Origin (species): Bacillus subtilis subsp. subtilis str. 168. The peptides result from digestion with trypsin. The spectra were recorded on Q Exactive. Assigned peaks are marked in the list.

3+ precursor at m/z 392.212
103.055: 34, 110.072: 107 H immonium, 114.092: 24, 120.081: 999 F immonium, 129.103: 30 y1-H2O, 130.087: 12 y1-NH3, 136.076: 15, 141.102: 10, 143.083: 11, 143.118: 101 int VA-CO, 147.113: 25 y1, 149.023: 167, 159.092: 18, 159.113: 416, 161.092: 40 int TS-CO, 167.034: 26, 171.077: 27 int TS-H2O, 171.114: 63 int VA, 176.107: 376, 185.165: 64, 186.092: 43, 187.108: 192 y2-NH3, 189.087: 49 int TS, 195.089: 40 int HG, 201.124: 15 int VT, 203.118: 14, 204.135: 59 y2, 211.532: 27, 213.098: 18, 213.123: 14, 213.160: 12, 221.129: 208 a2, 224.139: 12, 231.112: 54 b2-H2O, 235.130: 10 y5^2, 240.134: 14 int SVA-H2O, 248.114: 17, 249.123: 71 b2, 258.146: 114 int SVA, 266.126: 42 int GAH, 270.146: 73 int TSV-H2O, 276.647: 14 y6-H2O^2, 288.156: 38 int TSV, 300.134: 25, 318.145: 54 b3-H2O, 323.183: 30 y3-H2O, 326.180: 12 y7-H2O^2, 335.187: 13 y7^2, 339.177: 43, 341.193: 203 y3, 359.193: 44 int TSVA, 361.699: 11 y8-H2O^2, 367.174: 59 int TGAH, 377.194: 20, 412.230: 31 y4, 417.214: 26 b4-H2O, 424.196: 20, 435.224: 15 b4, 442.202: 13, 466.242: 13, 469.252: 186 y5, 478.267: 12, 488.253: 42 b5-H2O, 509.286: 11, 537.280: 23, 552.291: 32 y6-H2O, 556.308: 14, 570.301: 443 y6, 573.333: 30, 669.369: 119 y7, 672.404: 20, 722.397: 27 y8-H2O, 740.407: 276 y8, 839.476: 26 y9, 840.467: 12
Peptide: FTSVAVTGAHGK [0.99]
Mods: none | Calculated monoisotopic mass: 1173.6142 Da | Matched intensity: 72% | Bond coverage: 10 of 11 | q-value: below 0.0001 | Protein match: UDP-N-acetylmuramate--L-alanine ligase (murC, P40778) | Organism: Bacillus subtilis | Observed mass: 1173.614 Da